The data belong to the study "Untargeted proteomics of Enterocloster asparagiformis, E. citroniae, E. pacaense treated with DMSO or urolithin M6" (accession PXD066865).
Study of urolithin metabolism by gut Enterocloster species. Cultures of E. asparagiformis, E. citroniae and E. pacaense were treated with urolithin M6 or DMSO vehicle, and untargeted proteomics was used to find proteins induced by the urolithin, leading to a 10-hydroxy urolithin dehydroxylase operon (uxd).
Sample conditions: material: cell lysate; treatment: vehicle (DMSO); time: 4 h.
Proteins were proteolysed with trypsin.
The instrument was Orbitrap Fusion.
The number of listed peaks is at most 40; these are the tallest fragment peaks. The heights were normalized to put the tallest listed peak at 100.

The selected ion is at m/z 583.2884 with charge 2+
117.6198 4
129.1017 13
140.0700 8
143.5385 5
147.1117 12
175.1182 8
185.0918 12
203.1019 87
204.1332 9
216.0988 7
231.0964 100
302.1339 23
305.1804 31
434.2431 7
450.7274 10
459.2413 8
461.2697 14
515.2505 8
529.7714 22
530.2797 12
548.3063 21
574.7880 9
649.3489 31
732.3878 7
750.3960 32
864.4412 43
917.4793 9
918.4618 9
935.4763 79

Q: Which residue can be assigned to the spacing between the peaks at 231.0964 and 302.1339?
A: Between the peaks lies a gap of 71.0375, matching alanine (A), for which the residue mass is 71.0371.

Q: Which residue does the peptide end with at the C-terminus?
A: Lysine, K.

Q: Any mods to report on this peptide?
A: No, there is none to report.

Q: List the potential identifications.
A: TEANTTSGVTGK [0.99]

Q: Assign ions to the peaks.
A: y1-H2O+ at 129.1017, y1+ at 147.1117, a2+ at 203.1019, y2+ at 204.1332, NT internal at 216.0988, b2+ at 231.0964, b3+ at 302.1339, y3+ at 305.1804, y5+ at 461.2697, y6+ at 548.3063, y7+ at 649.3489, y8-H2O+ at 732.3878, y8+ at 750.3960, y9+ at 864.4412, y10+ at 935.4763